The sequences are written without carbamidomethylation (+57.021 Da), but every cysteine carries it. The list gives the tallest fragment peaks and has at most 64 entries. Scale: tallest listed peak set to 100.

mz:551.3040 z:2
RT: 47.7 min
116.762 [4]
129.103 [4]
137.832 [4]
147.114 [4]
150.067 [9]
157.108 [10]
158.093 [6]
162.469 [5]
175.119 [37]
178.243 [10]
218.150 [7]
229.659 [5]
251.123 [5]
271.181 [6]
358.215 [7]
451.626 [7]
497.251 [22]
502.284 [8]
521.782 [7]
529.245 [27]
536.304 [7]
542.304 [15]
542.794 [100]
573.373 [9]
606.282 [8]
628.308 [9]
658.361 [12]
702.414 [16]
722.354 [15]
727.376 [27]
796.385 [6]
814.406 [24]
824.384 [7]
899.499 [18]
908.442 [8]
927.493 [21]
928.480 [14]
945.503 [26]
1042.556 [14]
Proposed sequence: RNEEVVSIR - very high, 99%
Mods: none
Formula: C45H80N16O16
Mass error: -0.3 ppm
Share of listed intensity explained: 68%
Bond coverage: 7 of 8
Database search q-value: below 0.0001
Protein match: Importin subunit alpha-3 (ima-3, Q19969)
Residues the ladder does not order: N2-E3
Peak annotations: 542.79 prec-17^2 | 175.12 y1 | 529.25 b4 | 727.38 b6 | 945.50 y8 | 814.41 b7 | 927.49 b8 | 899.50 a8 | 702.41 y6 | 542.30 prec-18^2 | 928.48 y8-17 | 157.11 y1-18 | 573.37 y5 | 628.31 b5 | 358.22 y3-17 | 271.18 y2-17 | 158.09 y1-17

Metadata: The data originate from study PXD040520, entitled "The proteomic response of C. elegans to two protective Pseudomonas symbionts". Organism: Caenorhabditis elegans. Recorded for this sample: material: whole body; genotype: wild type; treatment: Pseudomonas lurida MYb11; time: 12 h post L4 (young adult); medium: peptone-free medium plates. Peptides were produced with trypsin as the protease. Fragmentation: HCD; instrument: Orbitrap Fusion Lumos.